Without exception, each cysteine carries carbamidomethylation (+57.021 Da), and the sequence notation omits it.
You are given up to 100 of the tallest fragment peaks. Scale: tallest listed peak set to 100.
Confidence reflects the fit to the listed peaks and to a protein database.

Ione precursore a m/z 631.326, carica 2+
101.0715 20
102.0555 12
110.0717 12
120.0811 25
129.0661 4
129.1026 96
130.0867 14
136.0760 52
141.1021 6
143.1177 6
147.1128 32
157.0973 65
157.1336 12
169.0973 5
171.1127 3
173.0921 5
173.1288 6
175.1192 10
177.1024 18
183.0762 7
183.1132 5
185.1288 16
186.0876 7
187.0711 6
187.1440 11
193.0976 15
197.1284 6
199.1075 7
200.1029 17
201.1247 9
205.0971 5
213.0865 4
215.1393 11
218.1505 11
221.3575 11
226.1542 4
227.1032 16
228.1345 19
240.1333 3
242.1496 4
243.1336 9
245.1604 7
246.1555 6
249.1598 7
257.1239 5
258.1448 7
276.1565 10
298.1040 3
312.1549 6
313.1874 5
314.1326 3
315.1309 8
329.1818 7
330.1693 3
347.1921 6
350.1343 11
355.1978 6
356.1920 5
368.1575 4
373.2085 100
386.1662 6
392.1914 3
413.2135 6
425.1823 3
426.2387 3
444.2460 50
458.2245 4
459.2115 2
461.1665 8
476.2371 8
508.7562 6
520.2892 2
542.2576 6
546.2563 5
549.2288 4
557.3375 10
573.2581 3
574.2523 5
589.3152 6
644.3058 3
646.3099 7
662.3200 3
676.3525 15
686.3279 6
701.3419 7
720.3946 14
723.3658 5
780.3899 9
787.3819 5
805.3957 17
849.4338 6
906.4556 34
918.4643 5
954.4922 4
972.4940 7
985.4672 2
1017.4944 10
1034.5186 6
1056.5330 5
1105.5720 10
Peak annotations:
imm Q 101.0715
imm E 102.0555
a1 129.1026
y1-NH3 130.0867
imm Y 136.0760
int. AP-CO 141.1021
y1 147.1128
b1 157.0973
int. IA-CO 157.1336
int. AP 169.0973
int. IA 185.1288
int. QG 186.0876
int. GE 187.0711
int. PE-CO 199.1075
int. AQ 200.1029
int. PE 227.1032
b2 228.1345
int. AQG 257.1239
y2-H2O 258.1448
y2 276.1565
int. QGE 315.1309
int. GEY 350.1343
y3-H2O 355.1978
b3 356.1920
y3 373.2085
int. AQGE 386.1662
b4 413.2135
y4-H2O 426.2387
y4 444.2460
y9-H2O++ 508.7562
b5 542.2576
y5 557.3375
y6 720.3946
y7 849.4338
y8 906.4556
y9-NH3 1017.4944
y9 1034.5186
Plausible peptides:
1) (+43.01)-LAQGEYIAPEK 0.99
PTMs: carbamylation on the N-terminus
Elemental formula: C56H88N14O19
Share of listed intensity explained: 63%
Cleavages seen: 10 of 10
Observed mass: 1260.637 Da

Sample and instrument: Sample organism: Homo sapiens. Sample conditions: material: liver tissue; method: LC-MS/MS, Q Exactive HF. Proteins were proteolysed with trypsin. Fragmentation was carried out by HCD.